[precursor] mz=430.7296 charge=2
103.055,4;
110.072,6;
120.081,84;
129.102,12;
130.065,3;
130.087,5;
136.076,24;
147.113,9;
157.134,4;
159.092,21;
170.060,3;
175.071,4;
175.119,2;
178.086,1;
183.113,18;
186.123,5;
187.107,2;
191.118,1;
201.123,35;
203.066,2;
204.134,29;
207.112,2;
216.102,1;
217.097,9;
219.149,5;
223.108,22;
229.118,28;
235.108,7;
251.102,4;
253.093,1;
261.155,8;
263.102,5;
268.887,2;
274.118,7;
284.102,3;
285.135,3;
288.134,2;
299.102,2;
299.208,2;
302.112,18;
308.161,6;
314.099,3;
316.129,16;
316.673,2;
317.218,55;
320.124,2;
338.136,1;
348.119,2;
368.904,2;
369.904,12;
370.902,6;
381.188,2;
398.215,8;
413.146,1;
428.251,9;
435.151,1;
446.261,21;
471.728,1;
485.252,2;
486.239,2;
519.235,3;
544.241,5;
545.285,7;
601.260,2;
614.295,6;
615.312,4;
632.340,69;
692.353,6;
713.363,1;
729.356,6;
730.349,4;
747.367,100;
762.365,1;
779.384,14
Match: IDWELGK, probability 0.99
Matched intensity: 59%; Cleavages seen: 6 of 6; Residues the ladder does not order: none
Interpreted peaks: 147.11 [y1], 204.13 [y2], 317.22 [y3], 446.26 [y4], 632.34 [y5], 316.67 [y5 2+], 747.37 [y6], 229.12 [b2], 544.24 [b4], 129.10 [y1-H2O], 130.09 [y1-NH3], 186.12 [y2-H2O], 187.11 [y2-NH3], 299.21 [y3-H2O], 428.25 [y4-H2O], 615.31 [y5-NH3], 308.16 [y5-NH3 2+], 729.36 [y6-H2O], 201.12 [a2], 274.12 [int. DW-CO], 288.13 [int. WE-CO], 302.11 [int. DW], 316.13 [int. WE], 159.09 [imm. W]
Probably mixed in: FDSYSFFHNK (3+), giving 261.16 [y2], 263.10 [b2], 398.22 [y3], 545.29 [y4], 692.35 [y5], 779.38 [y6]

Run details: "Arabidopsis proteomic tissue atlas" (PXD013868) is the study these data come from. Source species: Arabidopsis thaliana. Sample conditions: strain: Columbia-0; genotype: wild type. Enzyme used for proteolysis: trypsin. Fragmentation: HCD; instrument: Q Exactive HF.